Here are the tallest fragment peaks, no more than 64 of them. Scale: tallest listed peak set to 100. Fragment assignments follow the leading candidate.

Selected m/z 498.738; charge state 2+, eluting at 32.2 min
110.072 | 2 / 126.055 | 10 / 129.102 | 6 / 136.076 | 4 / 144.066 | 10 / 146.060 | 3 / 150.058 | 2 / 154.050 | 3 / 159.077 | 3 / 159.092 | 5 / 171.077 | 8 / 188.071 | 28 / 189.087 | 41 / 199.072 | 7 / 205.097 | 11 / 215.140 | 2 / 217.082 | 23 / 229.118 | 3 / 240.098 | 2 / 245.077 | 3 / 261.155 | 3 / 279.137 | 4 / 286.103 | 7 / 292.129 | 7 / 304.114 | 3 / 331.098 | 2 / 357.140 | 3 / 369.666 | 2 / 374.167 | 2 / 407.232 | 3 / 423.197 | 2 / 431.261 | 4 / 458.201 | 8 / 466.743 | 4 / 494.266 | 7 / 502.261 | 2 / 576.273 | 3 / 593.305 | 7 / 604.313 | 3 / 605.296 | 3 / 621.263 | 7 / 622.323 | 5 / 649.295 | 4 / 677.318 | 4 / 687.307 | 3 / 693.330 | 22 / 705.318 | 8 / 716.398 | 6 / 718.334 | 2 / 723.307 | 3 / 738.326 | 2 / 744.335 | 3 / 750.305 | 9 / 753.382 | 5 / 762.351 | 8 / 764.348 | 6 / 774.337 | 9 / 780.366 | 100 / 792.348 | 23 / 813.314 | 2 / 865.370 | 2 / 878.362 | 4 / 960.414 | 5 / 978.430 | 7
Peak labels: 279.14 is y2 +M[+15.9949]L, 407.23 is y3 +K, 494.27 is y4 +S, 622.32 is y5 +Q, 217.08 is b2 +SE, 304.11 is b3 +S, 718.33 is b7, 865.37 is b8 +M[+15.9949], 215.14 is y2-CH4SO, 604.31 is y5-H2O, 605.30 is y5-NH3, 716.40 is y7-CH4SO, 199.07 is b2-H2O, 286.10 is b3-H2O, 357.14 is b4-H2O, 189.09 is a2, 374.17 is int(SAQS)
Proposed peptide: SESAQSKM[+15.9949]L, probability 99%
Modified residues: oxidation on M8
Formula: C39H69N11O17S
Backbone bonds with an ion: 7 of 8
Observed mass: 995.461 Da
Order not fixed by the main ion series: S1-E2
Likely interfering peptide: DTSGRTSSW [z=2] - 205.10 is y1, 292.13 is y2, 693.33 is y6, 705.32 is b7, 780.37 is y7, 792.35 is b8

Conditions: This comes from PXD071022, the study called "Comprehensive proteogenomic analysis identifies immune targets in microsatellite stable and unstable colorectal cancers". Origin (species): Homo sapiens. The analysis was done without digesting the sample with a protease. Data acquired on Orbitrap Ascend.